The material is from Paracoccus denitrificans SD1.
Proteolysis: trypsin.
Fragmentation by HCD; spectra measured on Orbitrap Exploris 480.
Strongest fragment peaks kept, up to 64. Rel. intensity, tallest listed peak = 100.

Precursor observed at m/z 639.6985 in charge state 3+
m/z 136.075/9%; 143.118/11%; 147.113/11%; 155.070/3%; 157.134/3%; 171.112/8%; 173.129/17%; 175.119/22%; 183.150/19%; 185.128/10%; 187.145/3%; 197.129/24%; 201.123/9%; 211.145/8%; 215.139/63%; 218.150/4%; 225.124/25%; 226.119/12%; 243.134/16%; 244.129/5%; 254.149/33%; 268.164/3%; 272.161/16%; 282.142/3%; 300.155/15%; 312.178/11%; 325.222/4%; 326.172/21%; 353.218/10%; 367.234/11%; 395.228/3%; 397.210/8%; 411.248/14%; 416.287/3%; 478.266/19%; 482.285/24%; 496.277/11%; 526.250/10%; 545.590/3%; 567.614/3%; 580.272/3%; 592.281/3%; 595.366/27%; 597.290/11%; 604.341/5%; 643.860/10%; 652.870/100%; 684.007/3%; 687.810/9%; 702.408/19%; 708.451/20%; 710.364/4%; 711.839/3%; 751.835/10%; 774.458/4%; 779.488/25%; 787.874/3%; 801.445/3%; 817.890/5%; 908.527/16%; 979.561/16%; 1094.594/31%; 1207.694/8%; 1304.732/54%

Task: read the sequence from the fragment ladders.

Precursor neutral mass is 1916.074 Da (m/z 639.6985, charge state 3+).

y fragments, read from the C-terminus, starting with one water and one proton (19.018):
y1 175.119: +156.101 = R
y2 312.178: +137.059 = H
y3 411.248: +99.070 = V
y4 482.285: +71.037 = A
y5 595.366: +113.081 = L/I
y6 708.451: +113.085 = L/I
y7 779.488: +71.037 = A
y8 908.527: +129.039 = E
y9 979.561: +71.034 = A
y10 1094.594: +115.033 = D
y12 1304.732: +210.138 = a gap that could be L/I + P
Step from the last y ion to MH+: 612.35 = an unread stretch

Beginning at a proton (1.007), read the b ions from the N-terminus:
b2 243.134: +242.127 = a gap that could be E + L/I, or K + N
b3 300.155: +57.021 = G

Across the two ladders, b 300.155 to the complement of y 1304.732: 313.20 = an unread stretch

Sequence with mass gaps: <242.127>G<313.20><210.138>DAEALLAVHR. Read L as L or I.

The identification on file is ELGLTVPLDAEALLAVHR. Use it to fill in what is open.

EL accounts for the 242.127 gap (calc. 242.127).
LTV accounts for the 313.20 gap (calc. 313.200).
PL accounts for the 210.138 gap (calc. 210.137).
Peptide mass: 1916.073 Da (calculated).

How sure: 99%
Ions assigned:
  175.119 y1
  312.178 y2
  411.248 y3
  482.285 y4
  595.366 y5
  708.451 y6
  779.488 y7
  908.527 y8
  979.561 y9
  1094.594 y10
  604.341 y11²⁺
  1304.732 y12
  652.870 y12²⁺
  702.408 y13²⁺
  243.134 b2
  300.155 b3
  643.860 y12-H2O²⁺
  225.124 b2-H2O
  282.142 b3-H2O
  395.228 b4-H2O
  496.277 b5-H2O
  215.139 a2
  272.161 a3
  143.118 int LG-CO
  157.134 int AL-CO
  171.112 int LG
  173.129 int TV-CO
  183.150 int PL-CO
  185.128 int AL
  197.129 int VP
  201.123 int TV
  211.145 int PL
  326.172 int PLD
  397.210 int PLDA
  526.250 int PLDAE
  597.290 int PLDAEA